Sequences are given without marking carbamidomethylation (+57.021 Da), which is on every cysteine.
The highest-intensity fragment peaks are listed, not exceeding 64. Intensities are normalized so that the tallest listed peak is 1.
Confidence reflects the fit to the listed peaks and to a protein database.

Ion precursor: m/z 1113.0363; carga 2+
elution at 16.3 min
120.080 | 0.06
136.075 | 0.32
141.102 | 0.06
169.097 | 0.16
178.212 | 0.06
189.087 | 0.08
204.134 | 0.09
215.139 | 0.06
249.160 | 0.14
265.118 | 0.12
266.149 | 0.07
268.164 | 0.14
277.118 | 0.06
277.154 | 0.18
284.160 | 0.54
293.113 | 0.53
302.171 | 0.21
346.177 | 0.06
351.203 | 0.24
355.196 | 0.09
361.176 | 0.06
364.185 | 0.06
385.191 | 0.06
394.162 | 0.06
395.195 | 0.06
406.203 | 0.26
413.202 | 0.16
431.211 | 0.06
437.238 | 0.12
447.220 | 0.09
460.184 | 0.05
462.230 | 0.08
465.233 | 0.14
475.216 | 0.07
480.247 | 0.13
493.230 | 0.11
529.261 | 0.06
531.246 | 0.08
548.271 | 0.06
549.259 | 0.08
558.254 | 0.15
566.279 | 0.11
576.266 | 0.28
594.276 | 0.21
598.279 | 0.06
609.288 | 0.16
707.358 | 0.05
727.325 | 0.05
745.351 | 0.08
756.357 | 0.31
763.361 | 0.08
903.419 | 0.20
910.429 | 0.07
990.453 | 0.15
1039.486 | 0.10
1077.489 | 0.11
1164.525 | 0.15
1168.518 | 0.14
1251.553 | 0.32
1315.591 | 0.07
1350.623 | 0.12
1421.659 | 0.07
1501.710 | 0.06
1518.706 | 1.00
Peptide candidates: {"TSLYEIPAVSSSSFFEEFGK": "99%"}
Monoisotopic mass: 2224.0576 Da; Precursor neutral mass: 2224.058 Da
Labelled peaks: y2 at 204.134, y3 at 351.203, y4 at 480.247, y5 at 609.288, y6 at 756.357, y7 at 903.419, y8 at 990.453, y9 at 1077.489, y10 at 1164.525, y11 at 1251.553, y12 at 1350.623, y13 at 1421.659, y14 at 1518.706, b2 at 189.087, b3 at 302.171, b4 at 465.233, b5 at 594.276, b6 at 707.358, y4-H2O at 462.230, b3-H2O at 284.160, b4-H2O at 447.220, b5-H2O at 576.266, a4 at 437.238, a5 at 566.279, int PA-CO at 141.102, int PA at 169.097, int LY-CO at 249.160, int YE-CO at 265.118, int PAV at 268.164, int FE at 277.118, int LY at 277.154, int YE at 293.113, int SLY-H2O at 346.177, int PAVS at 355.196, int SLY at 364.185, int SLYE at 493.230, int PAVSSS at 529.261, imm. F at 120.080, imm. Y at 136.075

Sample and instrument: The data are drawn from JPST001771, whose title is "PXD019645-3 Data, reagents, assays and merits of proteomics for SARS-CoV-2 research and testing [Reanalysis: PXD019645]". Sample conditions: material: cells. Digestion protease: trypsin. MS used: Orbitrap Fusion Lumos.